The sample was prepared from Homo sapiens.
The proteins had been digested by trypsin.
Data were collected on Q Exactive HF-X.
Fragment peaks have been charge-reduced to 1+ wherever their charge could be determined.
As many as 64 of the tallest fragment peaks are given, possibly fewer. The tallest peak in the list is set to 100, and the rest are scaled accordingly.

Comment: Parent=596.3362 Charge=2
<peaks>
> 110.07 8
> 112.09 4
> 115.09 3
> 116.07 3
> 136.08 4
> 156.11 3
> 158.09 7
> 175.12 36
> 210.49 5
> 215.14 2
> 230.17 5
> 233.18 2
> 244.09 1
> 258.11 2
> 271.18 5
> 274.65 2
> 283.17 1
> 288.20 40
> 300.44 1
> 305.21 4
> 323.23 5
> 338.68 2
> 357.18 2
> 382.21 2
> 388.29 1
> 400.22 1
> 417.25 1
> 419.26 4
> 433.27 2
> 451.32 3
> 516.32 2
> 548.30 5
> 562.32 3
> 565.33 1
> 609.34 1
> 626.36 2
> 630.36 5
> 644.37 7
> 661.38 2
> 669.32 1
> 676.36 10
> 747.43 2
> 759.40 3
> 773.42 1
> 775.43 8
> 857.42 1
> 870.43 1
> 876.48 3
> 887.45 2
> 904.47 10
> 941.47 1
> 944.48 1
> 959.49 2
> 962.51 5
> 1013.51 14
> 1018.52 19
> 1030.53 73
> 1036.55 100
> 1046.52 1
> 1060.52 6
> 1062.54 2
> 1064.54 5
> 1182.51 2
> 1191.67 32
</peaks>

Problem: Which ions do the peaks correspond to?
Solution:
- y1+ +R, 175.12
- y2+ +I, 288.20
- y3+ +E, 417.25
- y4+ +V, 516.32
- y5+ +Q, 644.37
- y6+ +E, 773.42
- b1+ +[+304.2071]-N, 419.26
- b2+ +E, 548.30
- b3+ +Q, 676.36
- b4+ +V, 775.43
- b5+ +E, 904.47
- y1-NH3+, 158.09
- y2-NH3+, 271.18
- y3-NH3+, 400.22
- y5-H2O+, 626.36
- a4+, 747.43
- a5+, 876.48
- precursor+, 1191.67
- internal-EQV, 357.18
- imm R-NH3, 112.09
- cleaved tag, 305.21

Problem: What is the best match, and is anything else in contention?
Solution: [+304.2071]-NEQVEIR
Match confidence: high, 99%